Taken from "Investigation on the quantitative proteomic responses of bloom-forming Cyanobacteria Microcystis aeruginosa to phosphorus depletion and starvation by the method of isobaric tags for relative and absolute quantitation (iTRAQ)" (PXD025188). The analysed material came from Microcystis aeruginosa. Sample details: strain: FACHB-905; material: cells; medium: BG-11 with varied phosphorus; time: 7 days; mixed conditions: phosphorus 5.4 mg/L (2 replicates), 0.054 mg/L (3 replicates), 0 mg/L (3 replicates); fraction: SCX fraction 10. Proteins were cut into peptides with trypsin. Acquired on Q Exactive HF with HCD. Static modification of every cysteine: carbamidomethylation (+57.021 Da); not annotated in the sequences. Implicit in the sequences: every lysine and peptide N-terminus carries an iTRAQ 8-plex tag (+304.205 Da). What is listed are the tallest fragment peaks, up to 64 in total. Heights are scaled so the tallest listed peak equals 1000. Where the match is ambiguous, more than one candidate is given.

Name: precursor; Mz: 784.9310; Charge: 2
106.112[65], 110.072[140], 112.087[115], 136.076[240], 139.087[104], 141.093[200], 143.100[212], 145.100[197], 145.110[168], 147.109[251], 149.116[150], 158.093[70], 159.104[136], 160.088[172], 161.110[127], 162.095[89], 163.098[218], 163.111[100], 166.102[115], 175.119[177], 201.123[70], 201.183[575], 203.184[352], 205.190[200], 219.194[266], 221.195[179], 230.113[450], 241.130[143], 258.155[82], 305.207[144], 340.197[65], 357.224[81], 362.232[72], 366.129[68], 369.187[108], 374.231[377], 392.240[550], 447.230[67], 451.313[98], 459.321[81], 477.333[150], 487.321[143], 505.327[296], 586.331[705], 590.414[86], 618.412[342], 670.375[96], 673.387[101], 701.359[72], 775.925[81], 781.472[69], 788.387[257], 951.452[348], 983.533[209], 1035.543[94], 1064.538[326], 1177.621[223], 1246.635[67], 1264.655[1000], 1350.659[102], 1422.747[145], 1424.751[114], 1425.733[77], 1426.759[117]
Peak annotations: 230.11 y3 | 586.33 y6 | 701.36 y7 | 788.39 y8 | 951.45 y9 | 1064.54 y10 | 1177.62 y11 | 392.24 b1 | 505.33 b2 | 618.41 b3 | 781.47 b4 | 983.53 b6 | 670.38 b9++ | 369.19 y4-NH3 | 487.32 b2-H2O | 477.33 a2 | 590.41 a3 | 775.93 prec-H2O++ | 357.22 internal VTR | 366.13 internal YSD | 112.09 imm(R-NH3) | 136.08 imm(Y)
Suggested sequence: SLLYSDVTRPGG, probability 0.99
Modifications: only the fixed ones; Formula: C62[13C]7H113N18[15N]O22; Calculated monoisotopic mass: 1567.8513 Da; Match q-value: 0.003; From protein: Allophycocyanin beta subunit (apcB, B0JRU8); Location: 59-70; Species: Microcystis aeruginosa; Precursor neutral mass: 1567.847 Da; Cleavage: one end was not made by the enzyme; Order not fixed by the main ion series: V7-R9, P10-G12